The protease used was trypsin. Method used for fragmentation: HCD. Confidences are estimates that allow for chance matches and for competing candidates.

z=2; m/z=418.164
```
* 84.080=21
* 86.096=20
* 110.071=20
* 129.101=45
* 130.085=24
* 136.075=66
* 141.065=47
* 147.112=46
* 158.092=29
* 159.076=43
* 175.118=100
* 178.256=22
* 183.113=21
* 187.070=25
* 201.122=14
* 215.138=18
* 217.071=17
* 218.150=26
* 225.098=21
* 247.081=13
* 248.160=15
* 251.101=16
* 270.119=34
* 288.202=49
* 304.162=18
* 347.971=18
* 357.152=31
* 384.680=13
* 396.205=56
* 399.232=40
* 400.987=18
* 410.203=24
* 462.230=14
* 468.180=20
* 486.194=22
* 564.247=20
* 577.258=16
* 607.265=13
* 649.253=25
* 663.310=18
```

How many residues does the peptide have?
It contains 7 residues.

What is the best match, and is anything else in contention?
ADYESHN
Match confidence: 95%

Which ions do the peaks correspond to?
110.071 -> imm(H) | 136.075 -> imm(Y) | 159.076 -> a2 | 187.070 -> b2 | 270.119 -> y2 | 357.152 -> y3 | 468.180 -> y4-H2O | 486.194 -> y4 | 649.253 -> y5

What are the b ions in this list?
b2.